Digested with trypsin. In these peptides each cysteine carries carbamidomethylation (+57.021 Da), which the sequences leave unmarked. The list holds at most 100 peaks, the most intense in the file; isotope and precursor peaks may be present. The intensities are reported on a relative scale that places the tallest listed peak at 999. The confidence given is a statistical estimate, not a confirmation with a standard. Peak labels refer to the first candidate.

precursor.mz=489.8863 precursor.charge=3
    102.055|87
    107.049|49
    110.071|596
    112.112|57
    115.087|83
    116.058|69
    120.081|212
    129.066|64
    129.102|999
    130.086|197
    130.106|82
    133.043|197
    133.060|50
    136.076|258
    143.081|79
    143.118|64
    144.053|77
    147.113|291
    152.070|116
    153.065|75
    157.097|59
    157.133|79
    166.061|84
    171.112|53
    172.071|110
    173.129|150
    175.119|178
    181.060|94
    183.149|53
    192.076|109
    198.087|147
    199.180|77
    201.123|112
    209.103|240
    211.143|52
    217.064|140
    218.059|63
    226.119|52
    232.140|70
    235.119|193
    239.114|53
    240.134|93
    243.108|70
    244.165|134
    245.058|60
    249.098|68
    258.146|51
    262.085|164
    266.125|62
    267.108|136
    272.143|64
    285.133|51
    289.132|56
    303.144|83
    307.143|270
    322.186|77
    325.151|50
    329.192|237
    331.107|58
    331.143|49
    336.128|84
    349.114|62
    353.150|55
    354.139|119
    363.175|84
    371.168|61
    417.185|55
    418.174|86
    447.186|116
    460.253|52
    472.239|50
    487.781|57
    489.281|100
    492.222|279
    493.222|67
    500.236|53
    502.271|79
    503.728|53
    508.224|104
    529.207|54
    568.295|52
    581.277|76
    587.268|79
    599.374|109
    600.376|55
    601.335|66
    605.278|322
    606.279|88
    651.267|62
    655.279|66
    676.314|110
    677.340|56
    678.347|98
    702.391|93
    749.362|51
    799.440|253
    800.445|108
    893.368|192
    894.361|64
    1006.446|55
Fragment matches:
243.108: y2 +HS
371.168: y3 +Q
508.224: y4 +H
605.278: y5 +P
303.144: y5 2+
676.314: y6 +A
893.368: y8 +GC
447.186: y8 2+
1006.446: y9 +L
503.728: y9 2+
262.085: b2 +M[Oxidation]N
349.114: b3 +S
353.150: y3-H2O
354.139: y3-NH3
587.268: y5-H2O
198.087: b2-CH4SO
245.058: b2-NH3
331.107: b3-H2O
331.143: LGC internal
363.175: PHQ internal
500.236: PHQH internal
110.071: immonium H
133.043: immonium C(cam)
606.279: y5 13C
Peptide candidates:
1. M[Oxidation]NSLLGCAPHQHS [high, 99%]
Modifications: oxidation on M1
Formula: C59H94N20O20S2
Matched intensity: 26%
Bond coverage: 9 of 12